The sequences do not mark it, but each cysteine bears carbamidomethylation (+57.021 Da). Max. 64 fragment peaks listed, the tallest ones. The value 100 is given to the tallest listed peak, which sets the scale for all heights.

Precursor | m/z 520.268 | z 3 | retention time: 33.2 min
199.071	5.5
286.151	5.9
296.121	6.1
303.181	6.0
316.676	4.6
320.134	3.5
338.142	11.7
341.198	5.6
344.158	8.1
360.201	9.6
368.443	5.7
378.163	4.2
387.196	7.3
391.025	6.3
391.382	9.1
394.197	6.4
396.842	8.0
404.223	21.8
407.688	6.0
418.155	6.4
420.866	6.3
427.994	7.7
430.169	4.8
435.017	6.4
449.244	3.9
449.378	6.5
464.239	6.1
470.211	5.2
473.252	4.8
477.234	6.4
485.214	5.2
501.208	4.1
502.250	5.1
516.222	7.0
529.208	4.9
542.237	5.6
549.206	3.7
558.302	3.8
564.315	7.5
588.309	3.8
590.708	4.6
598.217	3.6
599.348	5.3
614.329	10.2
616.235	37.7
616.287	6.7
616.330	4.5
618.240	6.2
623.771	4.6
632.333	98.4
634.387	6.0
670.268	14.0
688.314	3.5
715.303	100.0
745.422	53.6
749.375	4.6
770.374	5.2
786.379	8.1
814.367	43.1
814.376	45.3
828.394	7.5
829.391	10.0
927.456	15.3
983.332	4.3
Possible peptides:
1. AEHYDVVLIDTAGR | 0.99
Modified residues: none; Chemical formula: C68H107N19O23; Monoisotopic mass: 1557.7787 Da; Bond coverage: 8 of 13; Protein: Signal recognition particle receptor FtsY (ftsY, A0A0H3CEE0); Taxon: Caulobacter vibrioides; Neutral mass: 1557.782 Da; Order not fixed by the main ion series: A1-H3, I9-D10, A12-R14
Peak identities: y3 at 303.181; y4 at 404.223; y6 at 632.333; y6²⁺ at 316.676; y7 at 745.422; b3 at 338.142; b4 at 501.208; b5 at 616.235; b6 at 715.303; b7 at 814.376; b7²⁺ at 407.688; b8 at 927.456; b8²⁺ at 464.239; y3-NH3 at 286.151; y4-NH3 at 387.196; y6-H2O at 614.329; b3-H2O at 320.134; b5-H2O at 598.217; a7 at 786.379; internal-YDV at 378.163; internal-EHY at 430.169; internal-YDVV at 477.234

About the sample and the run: Organism of origin: Caulobacter vibrioides NA1000. Protein digestion was performed with trypsin. Acquisition was done on timsTOF Pro.